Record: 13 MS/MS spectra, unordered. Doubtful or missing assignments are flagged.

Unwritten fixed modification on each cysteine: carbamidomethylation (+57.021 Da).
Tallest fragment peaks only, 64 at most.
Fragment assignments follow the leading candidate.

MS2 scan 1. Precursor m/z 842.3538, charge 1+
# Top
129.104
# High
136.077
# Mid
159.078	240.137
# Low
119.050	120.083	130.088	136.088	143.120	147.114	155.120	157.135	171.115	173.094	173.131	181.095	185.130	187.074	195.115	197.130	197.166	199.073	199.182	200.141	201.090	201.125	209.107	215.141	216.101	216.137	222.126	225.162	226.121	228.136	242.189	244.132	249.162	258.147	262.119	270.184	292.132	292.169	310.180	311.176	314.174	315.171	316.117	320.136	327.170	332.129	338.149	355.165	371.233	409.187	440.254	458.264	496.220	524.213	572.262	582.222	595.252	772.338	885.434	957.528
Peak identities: none
Sequences that fit: none found

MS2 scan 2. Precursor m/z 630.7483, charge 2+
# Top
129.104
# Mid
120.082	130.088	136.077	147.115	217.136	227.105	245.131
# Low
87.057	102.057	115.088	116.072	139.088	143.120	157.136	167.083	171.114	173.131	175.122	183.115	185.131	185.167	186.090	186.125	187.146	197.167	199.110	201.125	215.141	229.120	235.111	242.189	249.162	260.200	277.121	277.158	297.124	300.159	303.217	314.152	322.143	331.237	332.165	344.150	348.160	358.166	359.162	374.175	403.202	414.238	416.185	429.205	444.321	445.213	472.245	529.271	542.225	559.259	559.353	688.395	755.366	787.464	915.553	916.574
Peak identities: none
Sequences that fit: none found

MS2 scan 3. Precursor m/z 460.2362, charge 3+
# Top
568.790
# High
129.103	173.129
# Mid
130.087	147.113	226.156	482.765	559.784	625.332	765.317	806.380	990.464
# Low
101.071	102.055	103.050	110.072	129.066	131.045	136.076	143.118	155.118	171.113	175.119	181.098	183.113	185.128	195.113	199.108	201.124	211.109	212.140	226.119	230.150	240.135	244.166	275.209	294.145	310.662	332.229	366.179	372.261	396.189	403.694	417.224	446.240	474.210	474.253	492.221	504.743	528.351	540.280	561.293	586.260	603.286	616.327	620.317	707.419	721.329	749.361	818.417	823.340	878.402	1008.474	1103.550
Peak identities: none
Sequences that fit: unidentified

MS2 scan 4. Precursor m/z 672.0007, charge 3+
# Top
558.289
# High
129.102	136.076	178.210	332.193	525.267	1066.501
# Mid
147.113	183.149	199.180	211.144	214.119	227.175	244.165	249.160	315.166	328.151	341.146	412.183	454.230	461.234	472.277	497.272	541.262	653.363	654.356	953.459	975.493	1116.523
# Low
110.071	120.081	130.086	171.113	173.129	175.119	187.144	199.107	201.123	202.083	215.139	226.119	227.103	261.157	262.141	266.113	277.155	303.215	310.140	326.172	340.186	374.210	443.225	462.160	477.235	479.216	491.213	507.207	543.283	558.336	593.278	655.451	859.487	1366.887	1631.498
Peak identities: none
Sequences that fit: unassigned

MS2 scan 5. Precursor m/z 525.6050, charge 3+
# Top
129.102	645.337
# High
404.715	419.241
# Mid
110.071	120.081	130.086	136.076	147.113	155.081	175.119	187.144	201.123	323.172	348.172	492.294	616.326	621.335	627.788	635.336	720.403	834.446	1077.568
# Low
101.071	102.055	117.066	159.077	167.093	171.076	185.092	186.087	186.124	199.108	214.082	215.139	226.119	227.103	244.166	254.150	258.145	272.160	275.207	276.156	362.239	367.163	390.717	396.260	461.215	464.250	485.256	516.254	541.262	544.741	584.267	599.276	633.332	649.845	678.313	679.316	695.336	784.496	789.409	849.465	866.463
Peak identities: none
Sequences that fit: not identified

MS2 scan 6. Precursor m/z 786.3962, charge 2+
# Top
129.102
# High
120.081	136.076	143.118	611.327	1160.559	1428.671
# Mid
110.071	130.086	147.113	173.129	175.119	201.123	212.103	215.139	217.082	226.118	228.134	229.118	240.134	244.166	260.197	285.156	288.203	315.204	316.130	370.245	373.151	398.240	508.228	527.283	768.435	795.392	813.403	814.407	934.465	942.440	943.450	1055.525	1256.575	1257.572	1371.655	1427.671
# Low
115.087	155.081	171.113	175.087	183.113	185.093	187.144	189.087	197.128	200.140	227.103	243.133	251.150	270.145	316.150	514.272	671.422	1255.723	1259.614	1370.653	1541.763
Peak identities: none
Sequences that fit: none found

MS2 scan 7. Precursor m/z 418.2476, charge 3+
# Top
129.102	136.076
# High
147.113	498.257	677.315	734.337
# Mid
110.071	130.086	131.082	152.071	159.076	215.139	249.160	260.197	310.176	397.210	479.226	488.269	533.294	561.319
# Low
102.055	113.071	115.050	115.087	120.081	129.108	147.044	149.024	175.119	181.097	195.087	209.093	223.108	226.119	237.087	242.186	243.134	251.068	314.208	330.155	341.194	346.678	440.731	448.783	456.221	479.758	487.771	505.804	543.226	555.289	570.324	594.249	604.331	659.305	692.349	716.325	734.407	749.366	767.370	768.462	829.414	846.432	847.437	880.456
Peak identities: none
Sequences that fit: none found

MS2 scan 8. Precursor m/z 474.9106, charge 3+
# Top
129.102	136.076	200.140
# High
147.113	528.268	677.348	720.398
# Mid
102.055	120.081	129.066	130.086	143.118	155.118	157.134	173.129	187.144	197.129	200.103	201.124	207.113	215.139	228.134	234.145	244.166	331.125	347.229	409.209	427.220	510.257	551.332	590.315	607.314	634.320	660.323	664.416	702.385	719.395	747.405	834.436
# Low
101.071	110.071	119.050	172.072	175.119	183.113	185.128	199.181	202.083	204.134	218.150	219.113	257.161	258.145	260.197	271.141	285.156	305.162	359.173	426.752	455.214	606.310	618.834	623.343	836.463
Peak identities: none
Sequences that fit: no confident match

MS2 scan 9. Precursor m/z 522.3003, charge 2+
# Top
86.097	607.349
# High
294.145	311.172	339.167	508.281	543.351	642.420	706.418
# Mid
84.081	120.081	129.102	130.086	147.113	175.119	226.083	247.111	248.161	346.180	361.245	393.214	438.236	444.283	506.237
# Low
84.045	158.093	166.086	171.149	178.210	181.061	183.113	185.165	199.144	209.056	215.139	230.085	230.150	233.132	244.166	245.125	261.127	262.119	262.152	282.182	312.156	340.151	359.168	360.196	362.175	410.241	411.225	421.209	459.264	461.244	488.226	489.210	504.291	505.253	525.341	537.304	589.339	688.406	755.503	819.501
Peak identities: y1 147.113 | y2 248.161 | y3 361.245 | y1-18 129.102 | y1-17 130.086 | y2-18 230.150 | y4-98 444.283 | immonium K-17 84.081 | immonium L/I 86.097 | immonium F 120.081
Sequences that fit:
#1 KFILT[Phospho]LTK | firm
Chemical formula: C47H83N10O14P; Calculated monoisotopic mass: 1042.5828 Da; Matched intensity: 25%; Bonds covered: 3 of 7; Order not fixed by the main ion series: K1-T5

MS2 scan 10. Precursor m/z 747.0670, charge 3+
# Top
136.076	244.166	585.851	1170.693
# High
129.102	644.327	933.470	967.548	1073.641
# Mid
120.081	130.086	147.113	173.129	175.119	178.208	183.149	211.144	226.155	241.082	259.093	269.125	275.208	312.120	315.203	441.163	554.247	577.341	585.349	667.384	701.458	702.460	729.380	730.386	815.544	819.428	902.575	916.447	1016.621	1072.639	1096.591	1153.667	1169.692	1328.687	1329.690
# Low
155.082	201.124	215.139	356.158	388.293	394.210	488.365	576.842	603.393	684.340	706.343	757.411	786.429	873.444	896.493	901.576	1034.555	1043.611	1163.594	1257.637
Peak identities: none
Sequences that fit: unidentified

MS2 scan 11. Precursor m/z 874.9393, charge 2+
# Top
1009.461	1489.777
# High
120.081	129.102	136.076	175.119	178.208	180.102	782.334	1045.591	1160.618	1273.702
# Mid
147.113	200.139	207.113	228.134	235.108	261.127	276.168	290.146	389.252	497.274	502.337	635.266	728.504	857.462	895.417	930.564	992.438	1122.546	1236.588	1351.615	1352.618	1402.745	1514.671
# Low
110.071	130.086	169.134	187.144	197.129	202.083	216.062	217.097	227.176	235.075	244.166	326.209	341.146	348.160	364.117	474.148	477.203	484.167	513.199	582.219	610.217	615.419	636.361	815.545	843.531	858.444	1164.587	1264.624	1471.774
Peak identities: none
Sequences that fit: unknown

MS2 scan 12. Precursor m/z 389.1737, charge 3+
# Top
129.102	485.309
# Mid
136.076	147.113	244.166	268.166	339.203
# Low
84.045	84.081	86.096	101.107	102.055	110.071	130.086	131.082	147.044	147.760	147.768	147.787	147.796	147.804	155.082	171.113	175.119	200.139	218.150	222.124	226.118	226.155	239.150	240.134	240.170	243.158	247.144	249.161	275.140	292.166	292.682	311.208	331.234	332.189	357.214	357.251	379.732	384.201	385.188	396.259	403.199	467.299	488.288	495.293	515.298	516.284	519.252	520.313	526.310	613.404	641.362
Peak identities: none
Sequences that fit: unidentified

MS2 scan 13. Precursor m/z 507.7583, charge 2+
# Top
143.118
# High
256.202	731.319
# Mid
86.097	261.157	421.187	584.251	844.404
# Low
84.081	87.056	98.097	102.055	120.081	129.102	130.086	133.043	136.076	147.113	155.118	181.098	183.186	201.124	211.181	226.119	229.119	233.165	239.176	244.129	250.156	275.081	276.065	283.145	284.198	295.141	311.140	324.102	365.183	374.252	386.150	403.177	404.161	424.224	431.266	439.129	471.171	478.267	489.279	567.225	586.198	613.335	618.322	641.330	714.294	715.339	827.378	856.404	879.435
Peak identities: y4 584.251 | y5 731.319 | y6 844.404 | b2 284.198 | b3 431.266 | y4-17 567.225 | y5-17 714.294 | y6-17 827.378 | a1 143.118 | a2 256.202 | int(N[Deamidated]I-28) 201.124 | int(N[Deamidated]I) 229.119 | int(LF-28) 233.165 | int(LF) 261.157 | int(LFN[Deamidated]I) 489.279 | immonium K-17 84.081 | immonium L/I 86.097 | immonium F 120.081
Sequences that fit:
#1 [Acetyl]-KLFN[Deamidated]IT[Phospho]R | tentative
#2 K[Acetyl]LFN[Deamidated]IT[Phospho]R | speculative
Positional isomers that this scan does not fully resolve.

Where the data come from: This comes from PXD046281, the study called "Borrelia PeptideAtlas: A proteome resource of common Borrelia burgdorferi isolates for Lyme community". The sample originates from Borreliella burgdorferi. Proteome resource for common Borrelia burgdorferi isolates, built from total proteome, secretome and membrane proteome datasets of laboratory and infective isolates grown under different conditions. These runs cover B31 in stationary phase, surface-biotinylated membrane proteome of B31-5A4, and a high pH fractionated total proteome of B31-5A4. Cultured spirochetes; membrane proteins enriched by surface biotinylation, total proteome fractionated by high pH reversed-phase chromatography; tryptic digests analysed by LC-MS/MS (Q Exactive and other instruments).